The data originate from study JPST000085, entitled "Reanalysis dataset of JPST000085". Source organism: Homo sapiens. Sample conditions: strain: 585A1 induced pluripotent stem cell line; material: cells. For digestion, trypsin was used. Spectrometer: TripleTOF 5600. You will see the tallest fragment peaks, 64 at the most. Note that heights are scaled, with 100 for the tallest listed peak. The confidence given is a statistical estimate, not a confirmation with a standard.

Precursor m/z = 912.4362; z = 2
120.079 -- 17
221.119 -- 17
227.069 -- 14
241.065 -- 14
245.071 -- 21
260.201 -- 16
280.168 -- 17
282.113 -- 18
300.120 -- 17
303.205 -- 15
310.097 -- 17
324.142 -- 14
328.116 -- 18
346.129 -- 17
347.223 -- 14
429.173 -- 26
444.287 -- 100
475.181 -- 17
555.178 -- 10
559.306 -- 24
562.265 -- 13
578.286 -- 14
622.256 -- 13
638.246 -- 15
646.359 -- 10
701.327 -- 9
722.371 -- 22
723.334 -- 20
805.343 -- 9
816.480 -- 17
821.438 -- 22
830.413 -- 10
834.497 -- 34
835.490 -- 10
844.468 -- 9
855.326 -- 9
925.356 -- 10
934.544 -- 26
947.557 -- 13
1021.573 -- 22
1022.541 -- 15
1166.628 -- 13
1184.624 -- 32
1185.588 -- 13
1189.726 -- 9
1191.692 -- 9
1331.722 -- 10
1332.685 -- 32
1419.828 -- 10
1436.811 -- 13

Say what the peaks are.
Imm-F 120.079; b_2-H2O 227.069; y_2 260.201; int DPS 300.120; b_3-H2O 328.116; b_3 346.129; y_3 347.223; y_4 444.287; b_4-H2O 475.181; y_5 559.306; b_5-H2O 622.256; y_6 722.371; y_7 821.438; y_9 1021.573; y_10-H2O 1166.628; y_10 1184.624

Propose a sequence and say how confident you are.
EDTFFYSLVYDPSLK
Estimated probability: 0.99
Also possible: -

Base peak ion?
For m/z 444.287, the assignment is y_4: the last 4 residues (PSLK), charge 1+.

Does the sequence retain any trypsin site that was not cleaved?
No, none.

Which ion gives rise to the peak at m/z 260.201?
At m/z 260.201: y_2, corresponding to the last 2 residues (LK), charge 1+.